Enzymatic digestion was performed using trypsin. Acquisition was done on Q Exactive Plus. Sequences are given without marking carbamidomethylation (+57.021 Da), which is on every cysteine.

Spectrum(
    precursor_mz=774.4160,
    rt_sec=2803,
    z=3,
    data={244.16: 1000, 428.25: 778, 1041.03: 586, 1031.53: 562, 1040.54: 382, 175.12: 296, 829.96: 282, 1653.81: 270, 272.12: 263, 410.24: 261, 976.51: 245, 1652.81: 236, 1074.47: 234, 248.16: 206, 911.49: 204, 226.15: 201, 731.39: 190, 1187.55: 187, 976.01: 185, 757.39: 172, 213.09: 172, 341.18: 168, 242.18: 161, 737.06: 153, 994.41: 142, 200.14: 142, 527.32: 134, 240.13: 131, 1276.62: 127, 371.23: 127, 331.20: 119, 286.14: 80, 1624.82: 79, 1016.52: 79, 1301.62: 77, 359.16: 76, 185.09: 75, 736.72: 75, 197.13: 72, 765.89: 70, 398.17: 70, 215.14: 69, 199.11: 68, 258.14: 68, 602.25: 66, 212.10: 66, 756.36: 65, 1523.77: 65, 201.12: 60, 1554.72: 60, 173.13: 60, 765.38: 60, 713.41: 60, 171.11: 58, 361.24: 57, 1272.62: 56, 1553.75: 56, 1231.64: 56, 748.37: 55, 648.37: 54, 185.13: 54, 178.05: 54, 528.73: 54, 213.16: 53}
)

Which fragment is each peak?
244.16  y2
331.20  y3
428.25  y4
527.32  y5
829.96  y15²⁺
911.49  y16²⁺
976.01  y17²⁺
1040.54  y18²⁺
736.72  y19³⁺
242.18  b2
371.23  b3
226.15  y2-H2O
410.24  y4-H2O
173.13  int LS-CO
185.09  int PS
197.13  int VP
201.12  int LS
213.09  int PD
240.13  int KE-H2O
258.14  int KE
737.06  y19³⁺ iso1
976.51  y17²⁺ iso1
1041.03  y18²⁺ iso1

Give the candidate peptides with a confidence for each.
IKEEYPDRILSTYSVVPSPK (confident)